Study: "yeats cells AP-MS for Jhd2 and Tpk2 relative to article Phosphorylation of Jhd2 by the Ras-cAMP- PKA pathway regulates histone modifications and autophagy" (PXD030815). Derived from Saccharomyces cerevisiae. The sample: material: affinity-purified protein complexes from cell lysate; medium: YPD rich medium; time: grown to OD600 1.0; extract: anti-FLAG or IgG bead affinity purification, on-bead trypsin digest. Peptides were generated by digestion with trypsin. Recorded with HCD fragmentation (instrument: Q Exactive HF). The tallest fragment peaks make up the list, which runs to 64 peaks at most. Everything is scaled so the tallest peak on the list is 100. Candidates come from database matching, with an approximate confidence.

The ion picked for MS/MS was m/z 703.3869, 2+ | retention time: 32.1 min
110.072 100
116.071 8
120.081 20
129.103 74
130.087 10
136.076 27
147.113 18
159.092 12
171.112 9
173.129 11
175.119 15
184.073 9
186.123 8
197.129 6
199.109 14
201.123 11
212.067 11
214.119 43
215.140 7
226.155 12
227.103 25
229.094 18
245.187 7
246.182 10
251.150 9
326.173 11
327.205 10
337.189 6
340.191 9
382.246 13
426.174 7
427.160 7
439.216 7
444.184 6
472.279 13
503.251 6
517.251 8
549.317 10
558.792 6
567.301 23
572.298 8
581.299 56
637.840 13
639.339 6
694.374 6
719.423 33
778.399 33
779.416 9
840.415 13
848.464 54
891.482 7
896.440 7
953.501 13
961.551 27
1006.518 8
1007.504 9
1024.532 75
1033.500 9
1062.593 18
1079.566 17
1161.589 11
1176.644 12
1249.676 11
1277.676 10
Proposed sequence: KPEVEQELAHIL (0.99)
Error: -1.4 ppm
Explained intensity: 35%
Backbone bonds with an ion: 7 of 11
Source protein: Fatty acid synthase subunit alpha (FAS2, P19097)
Location: 2-13
Taxon: Saccharomyces cerevisiae
Peptide ends: one end was not made by the enzyme
Peak annotations: immonium H = 110.07; b9 = 1024.53; b10²⁺ = 581.30; y3 = 382.25; b11²⁺ = 637.84; b7 = 840.42; b8 = 953.50; b2 = 226.16; b10 = 1161.59; int PEV = 326.17; a3 = 327.21; y11 = 1277.68; b9-NH3 = 1007.50; b10-H2O²⁺ = 572.30; b9-H2O = 1006.52; y2 = 245.19; p-H2O²⁺ = 694.37; y11²⁺ = 639.34; b3-H2O = 337.19